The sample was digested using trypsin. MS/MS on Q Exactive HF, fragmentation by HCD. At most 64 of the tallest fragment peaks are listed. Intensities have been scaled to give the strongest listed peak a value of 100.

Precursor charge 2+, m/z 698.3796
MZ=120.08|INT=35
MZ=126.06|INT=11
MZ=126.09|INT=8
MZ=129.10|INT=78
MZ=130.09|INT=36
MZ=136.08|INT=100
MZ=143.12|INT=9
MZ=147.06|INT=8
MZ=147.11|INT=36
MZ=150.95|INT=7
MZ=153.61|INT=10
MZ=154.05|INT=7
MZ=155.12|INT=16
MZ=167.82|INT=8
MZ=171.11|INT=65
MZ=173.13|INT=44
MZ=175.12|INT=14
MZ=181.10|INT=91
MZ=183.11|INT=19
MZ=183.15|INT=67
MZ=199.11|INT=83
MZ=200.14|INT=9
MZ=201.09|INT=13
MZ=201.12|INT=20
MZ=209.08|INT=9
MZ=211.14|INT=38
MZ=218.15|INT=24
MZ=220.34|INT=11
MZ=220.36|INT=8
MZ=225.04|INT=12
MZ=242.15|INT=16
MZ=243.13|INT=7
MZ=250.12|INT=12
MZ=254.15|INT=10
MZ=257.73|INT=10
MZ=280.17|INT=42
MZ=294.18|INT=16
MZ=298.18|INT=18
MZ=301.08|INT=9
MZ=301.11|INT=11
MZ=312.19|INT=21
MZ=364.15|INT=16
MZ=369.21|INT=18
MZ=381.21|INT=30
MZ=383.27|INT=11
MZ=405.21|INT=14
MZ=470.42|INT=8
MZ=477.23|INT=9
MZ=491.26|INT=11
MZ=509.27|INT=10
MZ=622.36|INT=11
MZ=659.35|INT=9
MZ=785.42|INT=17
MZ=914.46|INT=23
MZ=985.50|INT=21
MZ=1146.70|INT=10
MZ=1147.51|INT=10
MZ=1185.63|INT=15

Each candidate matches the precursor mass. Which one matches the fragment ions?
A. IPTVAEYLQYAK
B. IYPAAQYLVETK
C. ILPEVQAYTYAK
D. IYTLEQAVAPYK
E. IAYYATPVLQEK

A, i.e. IPTVAEYLQYAK.

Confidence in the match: secure
Peak annotations:
y1 147.11
y2 218.15
y3 381.21
y4 509.27
y5 622.36
y6 785.42
y7 914.46
y8 985.50
y10 1185.63
b2 211.14
b3 312.19
y1-H2O 129.10
y1-NH3 130.09
y2-H2O 200.14
y2-NH3 201.12
y4-H2O 491.26
b3-H2O 294.18
a2 183.15
int PTV-H2O 280.17
int PTV 298.18
int AEY 364.15
int PTVA 369.21
int YLQ 405.21
immonium Y 136.08